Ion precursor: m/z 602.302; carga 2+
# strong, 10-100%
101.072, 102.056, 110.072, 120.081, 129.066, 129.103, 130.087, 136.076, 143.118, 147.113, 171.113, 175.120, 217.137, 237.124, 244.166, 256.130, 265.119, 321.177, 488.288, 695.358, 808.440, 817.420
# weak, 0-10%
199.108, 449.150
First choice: TYMLSSTVSSK
Chance of being right: 99%
PTMs: none; Elemental formula: C51H86N12O19S; Theoretical neutral mass: 1202.5853 Da; Intensity explained: 58%; Observed mass: 1202.589 Da; Cleavage: one end was not made by the enzyme; Order not shown by the fragments: T1-Y2, S5-V8
Annotated peaks: a2 (237.124); imm Y (136.076); y1-H2O (129.103); y1 (147.113); b2 (265.119); y1-NH3 (130.087); y7 (695.358); y3 (321.177); y8 (808.440)

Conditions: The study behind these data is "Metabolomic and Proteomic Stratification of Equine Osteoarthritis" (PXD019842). organism=Equus caballus. Conditions of this sample: material: synovial fluid; extract: ProteoMiner depleted. Cleavage enzyme: trypsin. The instrument used was Q Exactive.